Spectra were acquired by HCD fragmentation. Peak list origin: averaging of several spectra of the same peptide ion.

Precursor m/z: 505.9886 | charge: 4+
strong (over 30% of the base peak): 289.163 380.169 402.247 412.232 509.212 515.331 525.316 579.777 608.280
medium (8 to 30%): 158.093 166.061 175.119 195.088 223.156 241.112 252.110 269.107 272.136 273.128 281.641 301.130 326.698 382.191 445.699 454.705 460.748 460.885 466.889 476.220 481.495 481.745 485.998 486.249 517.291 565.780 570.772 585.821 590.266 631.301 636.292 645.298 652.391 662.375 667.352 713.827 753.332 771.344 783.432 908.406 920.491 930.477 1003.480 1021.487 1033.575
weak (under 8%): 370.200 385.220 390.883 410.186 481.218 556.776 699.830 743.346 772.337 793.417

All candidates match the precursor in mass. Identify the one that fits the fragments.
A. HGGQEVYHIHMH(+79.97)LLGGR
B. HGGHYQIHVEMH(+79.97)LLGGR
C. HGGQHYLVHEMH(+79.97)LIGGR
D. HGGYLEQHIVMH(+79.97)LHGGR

A. The b and y ion matches total 15 for A, 9 for B, 10 for C and 4 for D.

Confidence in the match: 0.99
Fragment annotation: y_1 at 175.119, y_3 at 289.163, y_4 at 402.247, y_5 at 515.331, b_2 at 195.088, b_3 at 252.110, b_4 at 380.169, b_5 at 509.212, b_6 at 608.280, b_7 at 771.344, b_8 at 908.406, b_8^2 at 454.705, b_9 at 1021.487, b_10^2 at 579.777, b_11^2 at 645.298, y_1-NH3 at 158.093, y_3-NH3 at 272.136, y_4-NH3 at 385.220, b_6-H2O at 590.266, b_7-H2O at 753.332, b_8-H2O^2 at 445.699, b_9-H2O at 1003.480, b_10-H2O^2 at 570.772, b_11-H2O^2 at 636.292, a_5 at 481.218, a_7 at 743.346, precursor-H3PO4^4 at 481.495, internal HM-CO at 241.112, internal HM at 269.107, internal YH at 301.130, internal IHM at 382.191, precursor-H3PO4^4 iso1 at 481.745, b_7 iso1 at 772.337